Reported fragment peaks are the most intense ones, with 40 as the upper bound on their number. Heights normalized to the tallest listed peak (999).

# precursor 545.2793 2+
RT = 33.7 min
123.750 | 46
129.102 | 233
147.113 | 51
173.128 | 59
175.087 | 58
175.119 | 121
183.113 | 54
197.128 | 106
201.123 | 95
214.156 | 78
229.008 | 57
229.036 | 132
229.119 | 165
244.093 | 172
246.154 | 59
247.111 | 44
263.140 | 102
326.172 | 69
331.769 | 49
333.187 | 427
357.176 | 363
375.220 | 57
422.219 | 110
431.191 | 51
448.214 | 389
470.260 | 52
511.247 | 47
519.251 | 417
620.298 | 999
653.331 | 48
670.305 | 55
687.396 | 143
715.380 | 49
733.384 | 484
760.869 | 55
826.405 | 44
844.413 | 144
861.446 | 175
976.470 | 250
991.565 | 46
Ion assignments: 175.119 -> y1 +R, 246.154 -> y2 +A, 333.187 -> y3 +S, 448.214 -> y4 +N[Deamidated], 519.251 -> y5 +A, 620.298 -> y6 +T, 733.384 -> y7 +L, 861.446 -> y8 +Q, 976.470 -> y9 +D, 229.119 -> b2 +LD, 357.176 -> b3 +Q, 470.260 -> b4 +L, 431.191 -> y4-NH3, 422.219 -> y8-H2O 2+, 201.123 -> a2, 244.093 -> DQ internal
Interpretation: LDQLTAN[Deamidated]SAR (confident)
Calculated monoisotopic mass: 1088.5462 Da
Matched intensity: 70%
Bonds covered: 9 of 9
Precursor neutral mass: 1088.544 Da
Order taken from the database: none

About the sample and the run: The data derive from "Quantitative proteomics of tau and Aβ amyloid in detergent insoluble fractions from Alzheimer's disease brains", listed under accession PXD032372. Sampled organism(s): Homo sapiens. Conditions of this sample: material: frontal cortex; clinical group: Alzheimer's disease. Cleaved with trypsin. Mass spectrometer: Orbitrap Eclipse. Fragmentation method: HCD.